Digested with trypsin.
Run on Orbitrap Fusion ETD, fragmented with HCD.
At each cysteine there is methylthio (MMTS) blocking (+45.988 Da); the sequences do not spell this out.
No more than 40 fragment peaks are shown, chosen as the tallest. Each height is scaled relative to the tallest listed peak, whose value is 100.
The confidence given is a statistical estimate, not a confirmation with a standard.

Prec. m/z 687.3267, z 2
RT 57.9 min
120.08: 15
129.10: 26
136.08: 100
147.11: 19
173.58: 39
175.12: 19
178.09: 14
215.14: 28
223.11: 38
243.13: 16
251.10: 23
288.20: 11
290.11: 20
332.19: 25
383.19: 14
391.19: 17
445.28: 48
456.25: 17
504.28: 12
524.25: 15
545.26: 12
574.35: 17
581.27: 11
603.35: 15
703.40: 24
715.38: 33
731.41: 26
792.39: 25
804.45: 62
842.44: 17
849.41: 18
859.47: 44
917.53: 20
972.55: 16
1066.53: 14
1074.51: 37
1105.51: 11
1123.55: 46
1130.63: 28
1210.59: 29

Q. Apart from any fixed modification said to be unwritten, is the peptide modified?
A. No, there is none to report.

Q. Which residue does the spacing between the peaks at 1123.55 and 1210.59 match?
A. Delta = 87.04; match: serine (S) (residue mass 87.03).

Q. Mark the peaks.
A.
147.11,y1
703.40,y6
804.45,y7
917.53,y8
1066.53,y9
1123.55,y10
1210.59,y11
251.10,b2
129.10,y1-H2O
290.11,b3-H2O
223.11,a2
215.14,int. LT
136.08,immonium Y

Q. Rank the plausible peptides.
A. YSGCLTESNLIK
Probability correct: 0.99
Close rivals: nothing close
Apparently also in the isolation window: ELGTIQQVISER, 2+, precursor 686.88. Ions: y1 175.12, b2 243.13, y3 391.19, y4 504.28, y6 731.41, y7 859.47, y8 972.55, y10 1130.63